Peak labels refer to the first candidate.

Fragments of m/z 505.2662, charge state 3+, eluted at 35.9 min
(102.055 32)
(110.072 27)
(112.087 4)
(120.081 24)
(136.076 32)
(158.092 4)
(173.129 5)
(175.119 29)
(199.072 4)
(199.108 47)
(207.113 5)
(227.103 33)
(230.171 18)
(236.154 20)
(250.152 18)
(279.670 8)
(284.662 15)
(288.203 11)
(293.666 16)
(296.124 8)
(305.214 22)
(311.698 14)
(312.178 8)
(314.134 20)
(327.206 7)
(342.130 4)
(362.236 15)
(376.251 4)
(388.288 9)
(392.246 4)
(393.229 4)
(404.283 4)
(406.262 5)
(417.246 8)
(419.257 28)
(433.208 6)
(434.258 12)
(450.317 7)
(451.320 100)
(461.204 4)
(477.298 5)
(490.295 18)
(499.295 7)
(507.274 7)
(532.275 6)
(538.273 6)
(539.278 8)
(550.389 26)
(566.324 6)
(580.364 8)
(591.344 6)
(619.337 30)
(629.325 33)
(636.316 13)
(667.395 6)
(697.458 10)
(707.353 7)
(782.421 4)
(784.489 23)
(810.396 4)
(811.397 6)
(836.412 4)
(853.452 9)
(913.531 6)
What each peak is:
y1 +R	175.12
y2 +L	288.20
y3 +E	417.25
y4 +D	532.28
y5 +P	629.33
b1 +[+304.2071]-G	362.24
b2 +H	499.30
b2++	250.15
b3++ +S	293.67
y1-NH3	158.09
b3-H2O++	284.66
internal-PDE	342.13
imm. E	102.06
imm. H	110.07
imm. R-NH3	112.09
intact tag	305.21
Proposed peptides: {"[+304.2071]-GHSLADPDELR": "very likely"}
Mods: a TMTpro tag on the N-terminus
Elemental formula: C58[13C]7H105N17[15N]2O22
Monoisotopic mass: 1512.7857 Da
Explained intensity: 28%
Backbone bonds with an ion: 8 of 10
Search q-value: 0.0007

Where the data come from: The sample is from Arabidopsis thaliana. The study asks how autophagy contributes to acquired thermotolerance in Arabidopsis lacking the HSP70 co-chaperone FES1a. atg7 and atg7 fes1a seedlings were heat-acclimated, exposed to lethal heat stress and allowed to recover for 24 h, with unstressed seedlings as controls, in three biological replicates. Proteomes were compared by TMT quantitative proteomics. Experimental condition: material: seedlings; medium: MS solid medium. Digestion protease: trypsin. The instrument was Q Exactive HF, and the fragmentation method was HCD.